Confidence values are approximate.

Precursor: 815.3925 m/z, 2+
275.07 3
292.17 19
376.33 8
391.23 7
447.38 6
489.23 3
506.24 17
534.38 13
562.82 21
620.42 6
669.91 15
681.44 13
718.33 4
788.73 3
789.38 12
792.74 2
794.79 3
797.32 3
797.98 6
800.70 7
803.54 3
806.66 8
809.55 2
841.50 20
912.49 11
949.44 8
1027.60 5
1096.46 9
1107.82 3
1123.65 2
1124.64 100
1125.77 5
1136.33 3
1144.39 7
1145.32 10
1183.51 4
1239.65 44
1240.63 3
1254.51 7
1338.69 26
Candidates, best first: {"YQVDPDAC[+57.0215]FSAK[+229.1629]": "secure, 99%"}
Chemical formula: C69[13C]4H109N16[15N]O23S
Precursor mass error: -0.2 ppm
Explained intensity: 88%
Bonds covered: 10 of 11
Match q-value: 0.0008
Species: Mus musculus
Observed mass: 1628.770 Da
Ion assignments:
275.07	b2-NH3
292.17	b2
376.33	y1
391.23	b3
447.38	y2
489.23	b4-NH3
506.24	b4
534.38	y3
562.82	y8^2
620.42	y9^2
669.91	y10^2
681.44	y4
718.33	b6
789.38	b7
806.66	precursor-H2O^2
841.50	y5
912.49	y6
949.44	b8
1027.60	y7
1096.46	b9
1124.64	y8
1125.77	y8 M+1
1183.51	b10
1239.65	y9
1240.63	y9 M+1
1254.51	b11
1338.69	y10

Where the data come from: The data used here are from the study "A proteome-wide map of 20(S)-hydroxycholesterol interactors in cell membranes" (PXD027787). Source species: Mus musculus. The sample: strain: NIH3T3; material: cell lysate; extract: biotinylated 20(S)-hydroxycholesterol probe pulldown; method: TMT6plex labelling, real-time search. Digested with trypsin. Fragmentation was carried out by CID. Low-resolution MS/MS; allow 0.5 m/z on fragment masses.